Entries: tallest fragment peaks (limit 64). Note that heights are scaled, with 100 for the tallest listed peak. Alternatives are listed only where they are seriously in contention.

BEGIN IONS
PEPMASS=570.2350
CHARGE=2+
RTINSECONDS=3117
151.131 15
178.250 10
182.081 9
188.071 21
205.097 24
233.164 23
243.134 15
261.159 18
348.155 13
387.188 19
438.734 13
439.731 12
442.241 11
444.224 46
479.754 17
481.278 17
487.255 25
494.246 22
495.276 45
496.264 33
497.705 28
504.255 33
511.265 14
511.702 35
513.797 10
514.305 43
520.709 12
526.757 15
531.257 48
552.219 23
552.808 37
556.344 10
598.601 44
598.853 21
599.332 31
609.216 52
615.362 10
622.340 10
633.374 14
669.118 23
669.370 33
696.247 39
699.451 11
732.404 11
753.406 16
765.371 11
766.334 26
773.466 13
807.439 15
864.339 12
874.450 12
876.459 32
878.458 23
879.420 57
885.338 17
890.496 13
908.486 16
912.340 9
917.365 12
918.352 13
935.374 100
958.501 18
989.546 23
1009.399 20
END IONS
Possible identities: {"NEYDSSPAAW": 0.90}
Mods: none | Formula: C50H66N12O19 | Calculated monoisotopic mass: 1138.4567 Da | Precursor error: -1.1 ppm | Intensity explained: 23% | Backbone bonds with an ion: 4 of 9 | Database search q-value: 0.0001 | Organism: Homo sapiens | Neutral mass: 1138.455 Da | Residues whose order the peaks leave open: N1-S5, P7-A8
Peak identities:
205.097,y_1
444.224,y_4
531.257,y_5
609.216,b_5
696.247,b_6
864.339,b_8
935.374,b_9
917.365,b_9-H2O
918.352,b_9-NH3

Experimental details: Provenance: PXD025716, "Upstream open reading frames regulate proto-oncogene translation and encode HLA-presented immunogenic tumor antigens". Species sampled: Homo sapiens. Sample details: material: CD34-enriched hematopoietic progenitor cells from mobilized blood; clinical group: benign (no hematological malignancy); extract: HLA class I peptides (W6/32 immunoaffinity); method: nano-LC-MS/MS, Orbitrap Fusion Lumos, CID, positive. Undigested sample; no protease applied. Fragmentation used: CID.